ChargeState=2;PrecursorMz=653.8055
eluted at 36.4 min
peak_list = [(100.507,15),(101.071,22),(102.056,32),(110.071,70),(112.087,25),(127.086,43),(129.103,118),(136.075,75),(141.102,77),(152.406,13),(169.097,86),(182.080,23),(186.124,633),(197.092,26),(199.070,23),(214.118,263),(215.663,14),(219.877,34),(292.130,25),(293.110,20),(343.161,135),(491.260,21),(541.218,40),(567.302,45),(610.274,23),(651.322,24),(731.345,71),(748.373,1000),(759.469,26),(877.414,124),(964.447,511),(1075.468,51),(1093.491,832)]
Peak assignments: y1 (182.080); y6 (651.322); y7 (748.373); y8 (877.414); y9 (964.447); y10 (1093.491); b2 (214.118); b3 (343.161); y2-18 (292.130); y2-17 (293.110); y7-17 (731.345); b2-17 (197.092); a2 (186.124); PGRGAQ internal (567.302); Imm-Q (101.071); Imm-E (102.056); Imm-R-17 (112.087); Imm-Y (136.075)
Shortlist:
1. NVESEPGRGAQY: 0.99
Modified residues: none | Monoisotopic mass: 1305.5949 Da | Precursor mass error: +1.2 ppm | Share of listed intensity explained: 86% | Species: Homo sapiens | Observed mass: 1305.596 Da

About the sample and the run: Taxonomy: Homo sapiens. The sample: extract: MHC class I immunoprecipitated peptides. Which protease was used? None; the peptides were measured undigested. The instrument was orbitrap.